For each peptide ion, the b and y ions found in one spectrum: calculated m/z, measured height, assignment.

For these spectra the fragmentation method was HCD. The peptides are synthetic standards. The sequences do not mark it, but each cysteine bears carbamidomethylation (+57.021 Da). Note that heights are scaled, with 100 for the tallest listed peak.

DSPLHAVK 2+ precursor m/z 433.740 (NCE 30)
147.113	27	y1+
203.066	17	b2+
227.642	2	y4++
246.181	5	y2+
300.119	2	b3+
317.218	10	y3+
332.711	100	y6++
376.227	23	y7++
454.277	24	y4+
567.361	18	y5+
621.299	5	b6+
664.414	53	y6+
720.367	4	b7+

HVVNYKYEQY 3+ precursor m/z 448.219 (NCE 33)
182.081	100	y1+
237.135	100	b2+
310.140	4	y2+
336.203	42	b3+
371.206	2	b6++
450.246	48	b4+
452.737	27	b7++
517.259	18	b8++
613.309	70	b5+
741.404	11	b6+

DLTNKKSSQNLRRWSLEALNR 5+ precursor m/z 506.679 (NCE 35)
175.119	50	y1+
229.118	25	b2+
289.162	8	y2+
330.166	3	b3+
402.246	7	y3+
473.283	13	y4+
501.764	2	b9++
552.641	3	y13+++
572.815	9	y9++
581.652	22	y14+++
602.326	20	y5+
610.662	100	y15+++
653.361	91	y16+++
686.368	5	b17+++
696.059	50	y17+++
700.399	3	b6+
710.047	4	b18+++
715.410	3	y6+
734.073	9	y18+++

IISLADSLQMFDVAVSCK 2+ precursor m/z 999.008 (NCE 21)
147.113	8	y1+
227.175	11	b2+
307.143	8	y2+
314.207	11	b3+
394.175	100	y3+
427.292	7	b4+
493.244	32	y4+
498.329	14	b5+
564.281	36	y5+
613.356	19	b6+
663.349	9	y6+
700.388	15	b7+
778.376	19	y7+
813.472	19	b8+
842.408	14	y15++
885.924	43	y16++
925.445	37	y8+
941.530	24	b9+
1056.485	52	y9+
1072.571	14	b10+
1184.544	66	y10+
1219.639	6	b11+
1297.628	21	y11+
1334.666	7	b12+
1384.660	22	y12+
1433.734	15	b13+
1499.687	45	y13+
1504.772	12	b14+
1570.724	23	y14+
1603.840	21	b15+
1683.808	5	y15+
1770.840	10	y16+

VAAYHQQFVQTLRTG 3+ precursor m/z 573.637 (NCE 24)
171.113	31	b2+
177.087	3	y2+
242.150	4	b3+
274.164	3	y5++
333.188	8	y3+
338.193	8	y6++
387.727	4	y7++
399.698	12	b7++
446.272	13	y4+
473.233	34	b8++
522.767	15	b9++
547.320	49	y5+
586.796	5	b10++
637.320	3	b11++
657.849	10	y11++
670.331	4	b6+
675.378	100	y6+
739.381	12	y12++
771.912	3	b13++
774.447	21	y7+
774.900	91	y13++
798.389	19	b7+
810.418	64	y14++
921.515	7	y8+
945.458	32	b8+
1044.526	12	b9+
1049.574	2	y9+
1177.632	2	y10+

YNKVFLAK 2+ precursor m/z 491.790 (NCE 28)
147.113	52	y1+
218.150	48	y2+
278.114	44	b2+
331.234	20	y3+
353.237	13	y6++
383.218	1	b6++
406.208	12	b3+
410.258	77	y7++
478.302	59	y4+
505.277	21	b4+
577.371	81	y5+
652.345	11	b5+
705.466	100	y6+
765.429	12	b6+
819.509	44	y7+
836.466	11	b7+

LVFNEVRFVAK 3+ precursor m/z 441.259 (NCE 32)
147.113	21	y1+
213.160	16	b2+
218.150	15	y2+
317.218	2	y3+
360.228	5	b3+
360.232	5	y6++
424.753	2	y7++
429.745	1	b7++
464.287	1	y4+
474.271	1	b4+
481.775	17	y8++
555.309	100	y9++
604.843	27	y10++
620.388	4	y5+
719.456	7	y6+
848.499	11	y7+
962.542	12	y8+
1109.610	2	y9+

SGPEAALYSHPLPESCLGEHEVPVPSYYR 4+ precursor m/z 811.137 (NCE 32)
145.061	7	b2+
175.119	6	y1+
242.114	10	b3+
338.182	1	y2+
343.169	7	y5++
371.156	10	b4+
441.229	2	y7++
442.193	7	b5+
501.246	6	y3+
513.230	5	b6+
555.285	1	y9++
588.278	3	y4+
623.814	9	y10++
626.314	4	b7+
673.647	2	y17+++
685.330	32	y5+
716.846	2	y12++
743.693	2	y19+++
784.399	4	y6+
789.378	6	b8+
789.379	6	y20+++
818.390	2	y21+++
872.744	7	y22+++
876.410	2	b9+
881.452	100	y7+
896.920	8	y15++
905.427	1	b17++
910.439	8	y23+++
934.118	16	y24+++
957.797	17	y25+++
961.441	5	y16++
980.520	26	y8+
1000.811	9	y26+++
1009.967	45	y17++
1033.162	2	y27+++
1066.510	7	y18++
1066.989	6	b20++
1109.563	17	y9+
1115.036	34	y19++
1183.565	2	y20++
1227.081	3	y21++
1246.621	7	y10+
1308.613	2	y22++
1320.658	1	b13+
1432.686	4	y12+
1545.770	2	y13+

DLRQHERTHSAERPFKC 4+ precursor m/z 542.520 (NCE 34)
179.048	100	y1+
229.118	2	b2+
276.136	2	y4++
307.143	5	y2+
325.672	1	b5++
354.187	4	y5++
385.219	2	b3+
390.193	1	b6++
391.867	3	b9+++
420.878	3	b10+++
444.557	1	b11+++
454.226	2	y7++
463.567	3	y11+++
468.244	3	b7++
487.571	1	b12+++
497.742	3	y8++
506.581	2	y12+++
513.278	1	b4+
518.768	3	b8++
539.605	10	b13+++
551.265	8	y4+
552.267	4	y13+++
566.272	3	y9++
571.956	2	b14+++
587.297	6	b9++
594.953	2	y14+++
616.796	2	y10++
620.979	12	b15+++
650.337	3	b5+
663.677	89	b16+++
666.332	2	b11++
730.853	4	b12++
779.379	2	b6+
836.408	2	y6+

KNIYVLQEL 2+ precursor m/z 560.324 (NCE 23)
132.102	32	y1+
261.145	33	y2+
309.684	1	b5++
356.229	17	b3+
366.226	14	b6++
389.203	22	y3+
430.255	18	b7++
494.777	31	b8++
502.287	30	y4+
519.293	21	b4+
601.356	12	y5+
618.361	100	b5+
731.445	80	b6+
764.419	8	y6+
859.504	97	b7+
877.503	1	y7+
988.546	56	b8+

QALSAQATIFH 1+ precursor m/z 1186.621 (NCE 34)
156.077	100	y1+
200.103	48	b2+
303.145	92	y2+
313.187	39	b3+
400.219	28	b4+
416.229	24	y3+
471.256	34	b5+
517.277	27	y4+
588.314	22	y5+
599.315	16	b6+
670.352	13	b7+
716.373	6	y6+
771.400	11	b8+
787.410	8	y7+
874.442	6	y8+

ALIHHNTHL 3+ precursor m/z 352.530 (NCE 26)
132.102	5	y1+
185.128	10	b2+
269.161	12	y2+
311.159	10	y5++
343.690	1	b6++
370.208	7	y3+
379.688	100	y6++
435.271	1	b4+
436.230	57	y7++
484.251	13	y4+
492.772	24	y8++
572.330	1	b5+
621.310	48	y5+
686.373	1	b6+
758.369	10	y6+
787.421	1	b7+
871.453	1	y7+

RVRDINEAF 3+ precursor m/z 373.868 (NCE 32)
166.086	88	y1+
264.156	60	b4++
320.698	6	b5++
377.720	100	b6++
442.241	87	b7++
477.759	14	b8++